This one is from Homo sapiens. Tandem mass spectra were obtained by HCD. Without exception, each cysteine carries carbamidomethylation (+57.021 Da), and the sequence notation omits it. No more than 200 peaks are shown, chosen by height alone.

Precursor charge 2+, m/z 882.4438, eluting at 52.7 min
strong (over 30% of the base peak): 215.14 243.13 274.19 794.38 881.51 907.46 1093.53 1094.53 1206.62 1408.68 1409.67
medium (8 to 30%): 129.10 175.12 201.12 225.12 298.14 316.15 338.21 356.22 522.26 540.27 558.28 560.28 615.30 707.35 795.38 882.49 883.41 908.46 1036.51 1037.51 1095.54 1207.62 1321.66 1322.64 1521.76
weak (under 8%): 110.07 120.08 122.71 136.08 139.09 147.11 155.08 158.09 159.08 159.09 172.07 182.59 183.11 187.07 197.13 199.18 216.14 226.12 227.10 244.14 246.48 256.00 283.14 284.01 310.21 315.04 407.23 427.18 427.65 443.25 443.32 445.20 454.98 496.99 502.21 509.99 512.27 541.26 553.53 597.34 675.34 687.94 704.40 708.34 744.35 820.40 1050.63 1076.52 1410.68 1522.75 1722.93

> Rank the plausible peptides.
#1 Q(+0.98)LISDLGELSFGNDVR (prob. 99%)

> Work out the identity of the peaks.
* 120.08 = Imm-F
* 158.09 = y1-17
* 172.07 = GN internal
* 175.12 = y1
* 183.11 = IS-18 internal
* 187.07 = GE internal
* 201.12 = IS internal
* 215.14 = a2
* 216.14 = a2+i
* 225.12 = b2-18
* 243.13 = b2
* 244.14 = b2+i
* 274.19 = y2
* 298.14 = ISD-18 internal
* 316.15 = ISD internal
* 338.21 = b3-18
* 356.22 = b3
* 443.25 = b4
* 540.27 = b5-18
* 558.28 = b5
* 560.28 = y5
* 707.35 = y6
* 794.38 = y7
* 795.38 = y7+i
* 907.46 = y8
* 908.46 = y8+i
* 1036.51 = y9
* 1037.51 = y9+i
* 1093.53 = y10
* 1094.53 = y10+i
* 1095.54 = y10+2i
* 1206.62 = y11
* 1207.62 = y11+i
* 1408.68 = y13
* 1409.67 = y13+i
* 1410.68 = y13+2i
* 1521.76 = y14

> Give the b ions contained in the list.
b2, b3, b4 and b5.

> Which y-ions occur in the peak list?
y1, y2, y5, y6, y7, y8, y9, y10, y11, y13 and y14.